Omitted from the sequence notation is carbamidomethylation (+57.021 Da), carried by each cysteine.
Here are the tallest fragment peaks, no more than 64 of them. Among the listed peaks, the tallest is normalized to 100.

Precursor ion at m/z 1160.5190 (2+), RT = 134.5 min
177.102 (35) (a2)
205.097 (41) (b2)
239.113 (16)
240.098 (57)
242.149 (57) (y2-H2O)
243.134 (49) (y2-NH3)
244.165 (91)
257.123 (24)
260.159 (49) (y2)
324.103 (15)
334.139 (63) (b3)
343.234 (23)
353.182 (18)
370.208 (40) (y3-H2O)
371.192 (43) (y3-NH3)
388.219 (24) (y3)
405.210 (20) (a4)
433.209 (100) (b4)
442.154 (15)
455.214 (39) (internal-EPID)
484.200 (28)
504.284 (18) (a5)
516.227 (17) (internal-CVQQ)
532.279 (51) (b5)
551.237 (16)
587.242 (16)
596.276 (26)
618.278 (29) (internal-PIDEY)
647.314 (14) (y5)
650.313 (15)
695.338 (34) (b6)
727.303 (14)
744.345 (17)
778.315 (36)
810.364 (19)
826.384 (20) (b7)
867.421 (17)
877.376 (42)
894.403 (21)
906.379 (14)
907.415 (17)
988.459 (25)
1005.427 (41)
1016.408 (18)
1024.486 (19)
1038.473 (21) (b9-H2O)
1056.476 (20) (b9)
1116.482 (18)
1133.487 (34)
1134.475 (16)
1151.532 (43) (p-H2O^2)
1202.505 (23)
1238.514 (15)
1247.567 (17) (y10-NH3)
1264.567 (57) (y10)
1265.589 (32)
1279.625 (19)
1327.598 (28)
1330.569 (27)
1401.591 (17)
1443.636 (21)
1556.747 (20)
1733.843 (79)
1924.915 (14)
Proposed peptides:
  GFEVVYMTEPIDEYCVQQL, probability 99%
Precursor mass error: -8.8 ppm | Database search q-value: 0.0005 | Protein match: Heat shock protein 90 alpha (cytosolic), class B member 1 (LOC100754792, A0A8C2MUK8) | Location: 507-525 | Measured neutral mass: 2319.023 Da | Residues the ladder does not order: G1-F2, T8-E9, P10-Y14, C15-V16, Q18-L19

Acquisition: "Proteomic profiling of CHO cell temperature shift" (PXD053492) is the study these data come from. Source species: Cricetulus griseus. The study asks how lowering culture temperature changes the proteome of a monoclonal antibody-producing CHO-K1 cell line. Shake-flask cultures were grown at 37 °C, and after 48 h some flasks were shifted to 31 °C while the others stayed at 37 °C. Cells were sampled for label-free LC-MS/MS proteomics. The sample: strain: CHO-K1 (monoclonal antibody producing); material: cells; medium: SFM-II; treatment: temperature shift to 31 °C. Proteins were cut into peptides with trypsin. The fragmentation method was HCD, and the measurements were made on Orbitrap Eclipse.